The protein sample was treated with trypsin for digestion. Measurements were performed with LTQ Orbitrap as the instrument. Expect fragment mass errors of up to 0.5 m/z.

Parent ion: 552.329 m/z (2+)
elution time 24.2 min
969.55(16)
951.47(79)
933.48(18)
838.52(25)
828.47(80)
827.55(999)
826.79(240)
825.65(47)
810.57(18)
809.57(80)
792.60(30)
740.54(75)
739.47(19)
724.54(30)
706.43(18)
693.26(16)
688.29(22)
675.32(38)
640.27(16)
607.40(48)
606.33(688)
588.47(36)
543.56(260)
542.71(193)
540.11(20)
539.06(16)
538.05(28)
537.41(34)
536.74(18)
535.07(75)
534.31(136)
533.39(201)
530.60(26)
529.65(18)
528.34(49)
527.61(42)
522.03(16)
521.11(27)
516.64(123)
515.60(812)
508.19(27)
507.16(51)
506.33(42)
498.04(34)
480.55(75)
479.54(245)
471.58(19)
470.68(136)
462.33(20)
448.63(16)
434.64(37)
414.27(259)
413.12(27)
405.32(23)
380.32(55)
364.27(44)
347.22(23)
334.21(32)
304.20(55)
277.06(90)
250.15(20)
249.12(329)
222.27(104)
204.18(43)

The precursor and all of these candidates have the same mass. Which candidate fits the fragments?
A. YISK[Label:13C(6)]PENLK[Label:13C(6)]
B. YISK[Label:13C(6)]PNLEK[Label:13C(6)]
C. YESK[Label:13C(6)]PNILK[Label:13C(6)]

Choose A, YISK[Label:13C(6)]PENLK[Label:13C(6)].

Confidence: 0.99
Fragment matches:
249.12,a2
277.06,b2
364.27,b3
380.32,y3
414.27,y7++
470.68,y8++
543.56,p-H2O++
588.47,y5-H2O
606.33,y5
607.40,y5 isotope
724.54,b6
740.54,y6
809.57,y7-H2O
827.55,y7
828.47,y7 isotope
838.52,b7
951.47,b8